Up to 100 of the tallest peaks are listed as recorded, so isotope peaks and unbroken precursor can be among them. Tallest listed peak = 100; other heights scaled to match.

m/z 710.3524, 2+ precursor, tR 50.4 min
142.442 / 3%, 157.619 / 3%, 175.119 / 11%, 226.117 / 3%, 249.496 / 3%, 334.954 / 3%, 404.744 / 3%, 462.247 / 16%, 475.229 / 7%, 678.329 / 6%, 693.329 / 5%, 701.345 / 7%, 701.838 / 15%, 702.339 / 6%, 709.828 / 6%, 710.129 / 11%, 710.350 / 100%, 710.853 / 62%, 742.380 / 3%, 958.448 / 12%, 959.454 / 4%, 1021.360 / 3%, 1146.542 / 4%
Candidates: {"NKIDRDTDWTR": 0.90}
Molecular formula: C59H94N20O21; Calculated monoisotopic mass: 1418.6902 Da; Bond coverage: 4 of 10; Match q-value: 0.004
Fragment ions: 710.350 -> parent^2, 710.853 -> parent^2 isotope, 462.247 -> y3, 701.838 -> parent-NH3^2, 958.448 -> b8, 175.119 -> y1, 475.229 -> y7^2, 701.345 -> parent-H2O^2, 702.339 -> parent-NH3^2 isotope, 678.329 -> y5, 959.454 -> b8 isotope, 742.380 -> b6, 226.117 -> b2-NH3

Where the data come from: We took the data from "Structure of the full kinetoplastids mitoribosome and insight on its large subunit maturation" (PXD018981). The study covers Leishmania tarentolae and Trypanosoma cruzi cruzi. Protein digestion was performed with trypsin. Run on Q Exactive.